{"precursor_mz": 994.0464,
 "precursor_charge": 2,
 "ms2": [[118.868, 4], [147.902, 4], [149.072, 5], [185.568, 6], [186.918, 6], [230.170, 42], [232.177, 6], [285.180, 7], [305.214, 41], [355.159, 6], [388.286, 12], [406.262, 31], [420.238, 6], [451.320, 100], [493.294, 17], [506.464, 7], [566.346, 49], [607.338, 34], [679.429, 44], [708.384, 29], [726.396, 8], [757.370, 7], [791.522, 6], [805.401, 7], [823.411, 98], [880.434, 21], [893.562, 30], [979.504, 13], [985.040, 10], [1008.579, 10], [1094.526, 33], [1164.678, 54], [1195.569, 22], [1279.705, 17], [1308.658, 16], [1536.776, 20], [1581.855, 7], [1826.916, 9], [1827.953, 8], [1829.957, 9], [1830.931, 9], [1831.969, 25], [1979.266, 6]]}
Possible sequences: {"[TMTpro]-TSNTN[Deamidated]GVDTILDK[TMTpro]": "99%"}
PTMs: a TMTpro tag on the N-terminus, deamidation on N5 and a TMTpro tag on K13
Chemical formula: C72[13C]14H145N17[15N]4O31
Calculated mass: 1986.0766 Da
Precursor mass error: +0.8 ppm
Intensity explained: 77%
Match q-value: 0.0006
Precursor neutral mass: 1986.078 Da
Order not fixed by the main ion series: none
Explained peaks: 305.214 tag ion; 406.262 b1; 451.320 y1; 493.294 b2; 566.346 y2; 607.338 b3; 679.429 y3; 708.384 b4; 805.401 b5-H2O; 823.411 b5; 880.434 b6; 893.562 y5; 979.504 b7; 985.040 p-H2O²⁺; 1008.579 y6; 1094.526 b8; 1164.678 y8; 1195.569 b9; 1279.705 y9; 1308.658 b10; 1536.776 b12

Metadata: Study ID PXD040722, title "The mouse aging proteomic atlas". Derived from Mus musculus. Sample details: strain: C57BL/6J; genotype: wild type; mixed in run: ages 6, 15, 24 and 30 months. The peptides come from proteins digested with trypsin. Recorded on Orbitrap Fusion Lumos.